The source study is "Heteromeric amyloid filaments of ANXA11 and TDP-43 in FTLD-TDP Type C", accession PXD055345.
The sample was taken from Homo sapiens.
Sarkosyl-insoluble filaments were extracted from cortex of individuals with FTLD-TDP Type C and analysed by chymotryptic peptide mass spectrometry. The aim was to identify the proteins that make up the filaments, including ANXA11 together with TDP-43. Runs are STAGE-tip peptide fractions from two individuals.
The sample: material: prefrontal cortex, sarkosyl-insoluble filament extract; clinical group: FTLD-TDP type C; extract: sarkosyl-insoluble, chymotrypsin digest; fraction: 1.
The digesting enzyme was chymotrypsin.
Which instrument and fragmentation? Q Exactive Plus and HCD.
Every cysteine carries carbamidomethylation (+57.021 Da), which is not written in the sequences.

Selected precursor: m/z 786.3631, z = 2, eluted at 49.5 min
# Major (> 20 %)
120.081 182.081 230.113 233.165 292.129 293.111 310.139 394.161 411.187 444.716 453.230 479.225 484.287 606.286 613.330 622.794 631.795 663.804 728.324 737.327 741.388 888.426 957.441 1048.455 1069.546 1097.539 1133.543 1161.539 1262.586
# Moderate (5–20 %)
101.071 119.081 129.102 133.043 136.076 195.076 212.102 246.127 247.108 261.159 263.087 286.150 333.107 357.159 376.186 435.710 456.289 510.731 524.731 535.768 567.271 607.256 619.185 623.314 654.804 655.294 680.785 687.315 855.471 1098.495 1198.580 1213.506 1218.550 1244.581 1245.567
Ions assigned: 101.071 -> imm Q, 133.043 -> imm C(cam), 136.076 -> imm Y, 182.081 -> y1, 212.102 -> int TQ-H2O, 230.113 -> int TQ, 286.150 -> b2, 292.129 -> y2-H2O, 293.111 -> y2-NH3, 310.139 -> y2, 394.161 -> y3-NH3, 411.187 -> y3, 435.710 -> b7-H2O++, 444.716 -> b7++, 456.289 -> a4, 484.287 -> b4, 524.731 -> b8++, 613.330 -> b5, 622.794 -> b10-H2O++, 631.795 -> b10++, 687.315 -> b11-NH3++, 741.388 -> b6, 888.426 -> b7, 1048.455 -> b8, 1097.539 -> b9-CH4SO, 1133.543 -> a9, 1161.539 -> b9, 1198.580 -> b10-CH4SO, 1244.581 -> b10-H2O, 1245.567 -> b10-NH3, 1262.586 -> b10
Putative peptide: ERVVEQM[Oxidation]CITQY
Match probability: 99%
Mods: oxidation on M7 | Monoisotopic mass: 1570.7120 Da | Precursor error: -0.2 ppm | Intensity explained: 61% | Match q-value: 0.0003 | Protein: Major prion protein (PRNP, P04156) | Location: 207-218 | Taxon: Homo sapiens | Observed mass: 1570.712 Da | Termini: one end was not made by the enzyme